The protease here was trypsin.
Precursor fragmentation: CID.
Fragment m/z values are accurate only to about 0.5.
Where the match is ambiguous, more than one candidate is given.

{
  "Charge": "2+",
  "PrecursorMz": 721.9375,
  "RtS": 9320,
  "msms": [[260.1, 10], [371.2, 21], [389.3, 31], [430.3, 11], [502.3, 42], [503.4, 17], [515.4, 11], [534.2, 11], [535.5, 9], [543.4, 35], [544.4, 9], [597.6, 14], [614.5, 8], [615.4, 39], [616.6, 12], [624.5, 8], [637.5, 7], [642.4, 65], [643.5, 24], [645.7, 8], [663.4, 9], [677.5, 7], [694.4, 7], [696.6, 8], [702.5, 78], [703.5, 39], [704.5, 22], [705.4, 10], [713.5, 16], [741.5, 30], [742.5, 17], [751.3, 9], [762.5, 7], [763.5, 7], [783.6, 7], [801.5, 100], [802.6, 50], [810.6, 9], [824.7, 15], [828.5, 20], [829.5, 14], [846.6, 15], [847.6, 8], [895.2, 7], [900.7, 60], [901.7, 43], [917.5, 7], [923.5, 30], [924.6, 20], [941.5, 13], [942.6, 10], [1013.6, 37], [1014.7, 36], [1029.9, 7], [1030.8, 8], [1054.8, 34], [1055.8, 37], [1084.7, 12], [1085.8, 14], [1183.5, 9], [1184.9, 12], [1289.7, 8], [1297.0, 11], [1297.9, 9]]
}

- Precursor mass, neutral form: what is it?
  First m/z − 1.00728, then × 2: 1441.860 Da.

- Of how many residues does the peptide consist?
  14 residues in total.

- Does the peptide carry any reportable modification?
  No.

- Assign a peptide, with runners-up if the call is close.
  GGLMALVVSLIELK
How sure: firm

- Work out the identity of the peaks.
  y2 260.1, y3-H2O 371.2, y3 389.3, b5 430.3, y4 502.3, y4 13C 503.4, a6 515.4, b6 543.4, b6 13C 544.4, y5 615.4, y5 13C 616.6, b7-H2O 624.5, b7 642.4, b7 13C 643.5, y6 702.5, y6 13C 703.5, b8 741.5, b8 13C 742.5, y7-H2O 783.6, y7 801.5, y7 13C 802.6, b9-H2O 810.6, b9 828.5, b9 13C 829.5, y8 900.7, y8 13C 901.7, b10 941.5, b10 13C 942.6, y9 1013.6, b11 1054.8, y10 1084.7